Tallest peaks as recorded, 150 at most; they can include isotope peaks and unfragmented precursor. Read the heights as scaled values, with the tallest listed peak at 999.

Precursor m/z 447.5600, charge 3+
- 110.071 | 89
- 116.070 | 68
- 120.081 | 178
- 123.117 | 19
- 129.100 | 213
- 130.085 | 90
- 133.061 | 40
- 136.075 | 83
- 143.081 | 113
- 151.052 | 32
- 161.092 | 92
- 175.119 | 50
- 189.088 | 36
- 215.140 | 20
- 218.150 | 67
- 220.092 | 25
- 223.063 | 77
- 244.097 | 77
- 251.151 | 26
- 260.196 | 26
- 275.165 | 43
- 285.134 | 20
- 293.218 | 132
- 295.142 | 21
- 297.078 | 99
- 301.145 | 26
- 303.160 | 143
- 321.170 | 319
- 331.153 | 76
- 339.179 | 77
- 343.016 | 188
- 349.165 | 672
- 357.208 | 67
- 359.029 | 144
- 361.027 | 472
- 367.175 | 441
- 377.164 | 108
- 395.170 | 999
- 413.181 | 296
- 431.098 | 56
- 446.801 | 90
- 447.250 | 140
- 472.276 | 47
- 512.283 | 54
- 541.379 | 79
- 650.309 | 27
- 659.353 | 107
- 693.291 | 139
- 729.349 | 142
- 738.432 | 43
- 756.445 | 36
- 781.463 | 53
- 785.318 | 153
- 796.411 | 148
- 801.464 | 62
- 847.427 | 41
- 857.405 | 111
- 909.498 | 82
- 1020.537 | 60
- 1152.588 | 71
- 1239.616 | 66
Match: TSDQIHFFFAK (0.99)
Molecular formula: C64H89N15O17
Precursor mass error: +1.6 ppm
Bonds covered: 7 of 10
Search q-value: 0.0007
Stretches of unproven order: D3-Q4, A10-K11
Explained peaks: 110.07 -> immonium H, 120.08 -> immonium F, 130.09 -> y(1)-NH3, 161.09 -> a(2), 189.09 -> b(2), 218.15 -> y(2), 512.28 -> y(4), 659.35 -> y(5), 796.41 -> y(6), 909.50 -> y(7), 1020.54 -> y(8)-NH3, 1152.59 -> y(9), 1239.62 -> y(10)

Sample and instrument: Proteins were subjected to digestion with trypsin.